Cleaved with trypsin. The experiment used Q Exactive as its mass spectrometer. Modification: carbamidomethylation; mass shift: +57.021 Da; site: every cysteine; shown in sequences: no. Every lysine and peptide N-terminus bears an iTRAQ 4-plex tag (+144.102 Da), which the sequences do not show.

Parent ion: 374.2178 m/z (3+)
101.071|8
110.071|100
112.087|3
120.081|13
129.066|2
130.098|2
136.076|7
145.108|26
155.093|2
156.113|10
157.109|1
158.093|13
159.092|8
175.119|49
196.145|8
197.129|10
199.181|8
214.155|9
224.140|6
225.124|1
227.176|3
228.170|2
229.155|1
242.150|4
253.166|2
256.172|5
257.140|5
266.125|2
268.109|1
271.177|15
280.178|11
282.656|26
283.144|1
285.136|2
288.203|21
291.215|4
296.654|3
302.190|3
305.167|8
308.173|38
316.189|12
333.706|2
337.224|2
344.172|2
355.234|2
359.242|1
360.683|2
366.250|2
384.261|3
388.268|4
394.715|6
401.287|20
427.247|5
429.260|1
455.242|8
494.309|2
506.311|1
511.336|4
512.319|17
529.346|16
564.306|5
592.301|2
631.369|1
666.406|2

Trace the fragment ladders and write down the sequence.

The precursor at m/z 374.2178 with charge 3+ has a neutral mass of 1119.632 Da.

y-ion ladder, read starting at the C-terminus, from H2O plus a proton (19.018):
y1 175.119: +156.101 = R
y2 288.203: +113.084 = L/I
y3 401.287: +113.084 = L/I
y4 529.346: +128.059 = Q
y5 666.406: +137.060 = H
Delta mass, final y ion to intact peptide (MH+): 454.23 = possibly F + Y, after taking off the terminal +144.10

b ions: N-terminus first, starting mass one proton (1.007):
b1 308.173: +307.166 = Y with the terminal +144.10
b2 455.242: +147.069 = F
b3 592.301: +137.059 = H

The peptide comes out as YFHQLLR, calculated mass 1119.631 Da. Telling L from I takes more than these masses.

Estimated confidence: confident, 99%
Interpreted peaks:
- y1, 175.119
- y2, 288.203
- y3, 401.287
- y4, 529.346
- y5, 666.406
- y5 2+, 333.706
- b1, 308.173
- b2, 455.242
- b3, 592.301
- b3 2+, 296.654
- b4 2+, 360.683
- y1-H2O, 157.109
- y1-NH3, 158.093
- y2-NH3, 271.177
- y3-NH3, 384.261
- y4-H2O, 511.336
- y4-NH3, 512.319
- a1, 280.178
- a2, 427.247
- a3, 564.306
- internal LL-CO, 199.181
- internal QL-CO, 214.155
- internal LL, 227.176
- internal QL, 242.150
- internal FH-CO, 257.140
- internal HQ, 266.125
- internal FH, 285.136
- internal QLL, 355.234
- Q immonium, 101.071
- H immonium, 110.071
- R-NH3 immonium, 112.087
- F immonium, 120.081
- Y immonium, 136.076
- intact tag, 145.108